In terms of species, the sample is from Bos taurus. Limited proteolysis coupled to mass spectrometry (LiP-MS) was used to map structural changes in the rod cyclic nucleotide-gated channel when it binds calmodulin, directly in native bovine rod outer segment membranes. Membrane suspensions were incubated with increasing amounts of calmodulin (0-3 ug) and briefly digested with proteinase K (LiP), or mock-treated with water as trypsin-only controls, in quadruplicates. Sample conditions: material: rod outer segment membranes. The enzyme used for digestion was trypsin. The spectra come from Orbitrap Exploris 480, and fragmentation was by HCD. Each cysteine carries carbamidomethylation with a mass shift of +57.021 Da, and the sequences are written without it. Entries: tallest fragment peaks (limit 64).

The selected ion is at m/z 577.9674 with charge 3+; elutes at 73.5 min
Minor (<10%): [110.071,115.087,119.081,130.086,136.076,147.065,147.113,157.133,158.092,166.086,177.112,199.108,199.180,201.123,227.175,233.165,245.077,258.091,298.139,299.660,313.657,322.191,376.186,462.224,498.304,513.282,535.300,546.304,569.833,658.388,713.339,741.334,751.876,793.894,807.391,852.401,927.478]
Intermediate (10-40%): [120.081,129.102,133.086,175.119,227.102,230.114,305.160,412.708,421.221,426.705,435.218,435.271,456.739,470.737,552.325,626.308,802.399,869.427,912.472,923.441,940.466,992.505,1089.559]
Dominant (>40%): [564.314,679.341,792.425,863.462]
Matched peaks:
- y1 +R, 175.119
- y2 +F, 322.191
- y3 +I, 435.271
- y4 +E, 564.314
- y5 +D, 679.341
- y6 +I, 792.425
- y7 +A, 863.462
- y8 +E, 992.505
- y9 +P, 1089.559
- y12²⁺ +RPC, 751.876
- y13²⁺ +T, 802.399
- b7, 869.427
- b7²⁺, 435.218
- b8 +A, 940.466
- b8²⁺, 470.737
- y1-NH3, 158.092
- y2-NH3, 305.160
- y4-H2O, 546.304
- b5-NH3, 626.308
- b5-NH3²⁺, 313.657
- b7-NH3, 852.401
- b7-NH3²⁺, 426.705
- b8-NH3, 923.441
- b8-NH3²⁺, 462.224
- a8, 912.472
- internal PE-CO, 199.108
- internal PE, 227.102
- internal DE, 245.077
- internal PC, 258.091
- internal PEA, 298.139
- Imm-F, 120.081
Peptide candidates:
1. KTRPCPEAIDEIFR: 0.99
Molecular formula: C75H122N22O23S; Precursor error: +1.7 ppm; Explained intensity: 66%; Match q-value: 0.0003; Protein match: CD9 antigen (CD9, P30932); Protein positions: 175-188; Organism: Bos taurus; Residues whose order the peaks leave open: R3-C5